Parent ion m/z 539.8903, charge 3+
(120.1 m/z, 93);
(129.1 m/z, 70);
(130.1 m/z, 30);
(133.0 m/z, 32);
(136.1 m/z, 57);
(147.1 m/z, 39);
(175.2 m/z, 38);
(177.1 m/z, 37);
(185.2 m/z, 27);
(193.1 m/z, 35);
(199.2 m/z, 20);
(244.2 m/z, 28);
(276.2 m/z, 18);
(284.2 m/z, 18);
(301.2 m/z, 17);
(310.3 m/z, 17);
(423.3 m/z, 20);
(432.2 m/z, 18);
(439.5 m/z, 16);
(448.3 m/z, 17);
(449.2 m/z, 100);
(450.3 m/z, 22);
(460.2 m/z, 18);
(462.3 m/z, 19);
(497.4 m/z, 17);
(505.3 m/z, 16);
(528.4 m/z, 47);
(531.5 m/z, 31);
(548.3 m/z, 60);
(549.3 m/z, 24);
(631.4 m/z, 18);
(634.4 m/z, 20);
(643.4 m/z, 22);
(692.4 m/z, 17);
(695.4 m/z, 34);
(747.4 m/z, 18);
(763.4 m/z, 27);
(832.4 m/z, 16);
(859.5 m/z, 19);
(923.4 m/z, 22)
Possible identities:
  FYH[Carbamidomethyl]EEC[Carbamidomethyl]FVC[Carbamidomethyl]NR [40%]
  [Carbamidomethyl]-FYHEEC[Carbamidomethyl]FVC[Carbamidomethyl]NR [25%]
  FYHE[Carbamidomethyl]EC[Carbamidomethyl]FVC[Carbamidomethyl]NR [5%]
The fragments leave the site open.
Observed mass: 1616.649 Da
Fragment ions for the leading candidate: 120.1 is F immonium, 136.1 is Y immonium, 175.2 is y1, 432.2 is y3-17, 449.2 is y3, 450.3 is y3+i, 462.3 is b6(2+), 505.3 is b3, 548.3 is y4, 549.3 is y4+i, 634.4 is b4, 695.4 is y5, 763.4 is b5, 923.4 is b6

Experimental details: Material from Exaiptasia diaphana was analysed. Conditions of this sample: material: host tissue fraction (symbionts removed). Protein cleavage by trypsin. Measured on Orbitrap Fusion Lumos (HCD). Low-resolution MS/MS; allow 0.5 m/z on fragment masses.